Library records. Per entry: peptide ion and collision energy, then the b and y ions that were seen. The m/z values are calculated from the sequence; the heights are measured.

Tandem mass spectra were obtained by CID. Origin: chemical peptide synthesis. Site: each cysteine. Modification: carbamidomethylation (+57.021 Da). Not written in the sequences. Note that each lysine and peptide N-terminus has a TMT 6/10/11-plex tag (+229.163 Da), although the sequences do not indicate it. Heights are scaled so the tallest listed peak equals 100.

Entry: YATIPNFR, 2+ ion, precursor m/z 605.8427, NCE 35
175.119	5	y1
322.187	7	y2
393.234	39	b1
436.230	9	y3
464.271	27	b2
533.283	45	y4
565.318	66	b3
646.367	15	y5
678.402	100	b4
747.415	37	y6
775.455	2	b5
818.452	72	y7
889.498	26	b6
1036.567	14	b7

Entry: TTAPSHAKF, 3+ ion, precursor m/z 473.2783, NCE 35
366.224	41	y4²⁺
409.740	2	y5²⁺
412.727	96	b6²⁺
432.266	4	b2
448.245	72	b7²⁺
458.266	33	y6²⁺
503.303	39	b3
523.344	80	y2
544.309	2	y8²⁺
594.381	100	y3
600.355	2	b4
626.874	4	b8²⁺
687.387	57	b5
731.440	4	y4
818.472	4	y5

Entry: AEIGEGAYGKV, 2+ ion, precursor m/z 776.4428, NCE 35
301.207	21	b1
412.247	1	y6²⁺
430.250	78	b2
475.344	10	y2
476.769	2	y7²⁺
505.279	2	y8²⁺
532.366	36	y3
543.334	39	b3
561.821	3	y9²⁺
600.355	21	b4
626.343	7	y10²⁺
695.429	37	y4
717.903	100	b10²⁺
729.398	58	b5
786.419	15	b6
823.488	71	y6
857.457	29	b7
952.530	16	y7
1009.552	73	y8
1020.520	23	b8
1077.541	9	b9
1122.636	49	y9
1251.678	21	y10

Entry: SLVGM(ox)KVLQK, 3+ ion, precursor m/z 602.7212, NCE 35
376.276	50	y1
504.334	50	y2
529.355	50	b3
617.418	100	y3
639.404	50	y7²⁺
651.915	50	b8²⁺
716.487	50	y4